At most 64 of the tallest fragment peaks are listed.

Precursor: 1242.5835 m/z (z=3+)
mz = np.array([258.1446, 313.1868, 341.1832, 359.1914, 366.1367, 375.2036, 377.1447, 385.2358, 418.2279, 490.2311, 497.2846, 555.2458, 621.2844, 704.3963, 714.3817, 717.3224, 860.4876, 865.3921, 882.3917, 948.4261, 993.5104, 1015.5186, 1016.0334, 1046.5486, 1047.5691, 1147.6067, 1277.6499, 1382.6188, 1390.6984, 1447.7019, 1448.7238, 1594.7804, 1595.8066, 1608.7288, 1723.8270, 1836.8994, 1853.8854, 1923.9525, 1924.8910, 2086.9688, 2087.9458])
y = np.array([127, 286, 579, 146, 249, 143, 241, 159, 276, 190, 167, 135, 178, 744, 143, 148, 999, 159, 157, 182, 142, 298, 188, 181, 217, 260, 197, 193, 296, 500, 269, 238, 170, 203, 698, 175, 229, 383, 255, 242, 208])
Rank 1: unassigned
Neutral mass: 3724.729 Da

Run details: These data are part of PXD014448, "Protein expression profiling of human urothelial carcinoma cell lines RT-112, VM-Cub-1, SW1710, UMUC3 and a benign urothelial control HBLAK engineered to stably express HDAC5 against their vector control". The sample comes from Homo sapiens. The study examines how stable lentiviral overexpression of HDAC5 changes the proteome of four urothelial carcinoma cell lines (RT112, VM-Cub-1, SW1710, UM-UC-3), each compared with its vector-only control. A benign immortalized urothelial cell line (HBLAK) with vector only was included as a non-cancerous reference. Sample conditions: strain: HBLAK; material: cultured cells; genotype: empty vector control; health: benign urothelial; medium: CnT-Prime epithelial culture medium. Digestion was done with trypsin. Spectra from Q Exactive, fragmentation method HCD.